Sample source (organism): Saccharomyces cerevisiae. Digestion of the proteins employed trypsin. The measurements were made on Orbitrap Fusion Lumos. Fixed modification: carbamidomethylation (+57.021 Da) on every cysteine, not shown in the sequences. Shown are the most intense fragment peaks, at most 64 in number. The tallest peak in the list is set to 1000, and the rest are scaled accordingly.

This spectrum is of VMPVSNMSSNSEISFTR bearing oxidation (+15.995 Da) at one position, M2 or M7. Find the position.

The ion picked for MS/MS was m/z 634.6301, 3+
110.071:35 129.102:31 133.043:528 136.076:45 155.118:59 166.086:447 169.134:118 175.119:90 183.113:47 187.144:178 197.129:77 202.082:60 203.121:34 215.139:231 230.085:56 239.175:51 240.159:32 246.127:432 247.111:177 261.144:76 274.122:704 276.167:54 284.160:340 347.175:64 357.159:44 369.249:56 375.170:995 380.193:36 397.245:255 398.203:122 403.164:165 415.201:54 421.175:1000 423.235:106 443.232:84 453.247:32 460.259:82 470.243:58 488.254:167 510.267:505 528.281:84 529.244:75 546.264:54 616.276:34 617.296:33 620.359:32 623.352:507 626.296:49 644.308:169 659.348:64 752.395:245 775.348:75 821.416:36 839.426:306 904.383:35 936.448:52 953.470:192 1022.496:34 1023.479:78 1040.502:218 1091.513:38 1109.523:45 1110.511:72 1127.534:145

Fits M2, not M7: b2 at 247.111, b4 at 443.232 and b6 at 644.308. The site is M2: VM(+15.99)PVSNMSSNSEISFTR.

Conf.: secure
Fragment annotation: y1 (175.12) | b2-CH4SO (183.11) | b2 (247.11) | y2 (276.17) | internal PVS (284.16) | internal PVSN (398.20) | y3 (423.24) | b4 (443.23) | y4 (510.27) | internal PVSNM (529.24) | internal PVSNMS (616.28) | y5 (623.35) | b6-H2O (626.30) | b6 (644.31) | y6 (752.40) | b7 (775.35) | y7-H2O (821.42) | y7 (839.43) | y8-NH3 (936.45) | y8 (953.47) | y9-H2O (1022.50) | y9-NH3 (1023.48) | y9 (1040.50) | y10-H2O (1109.52) | y10-NH3 (1110.51) | y10 (1127.53)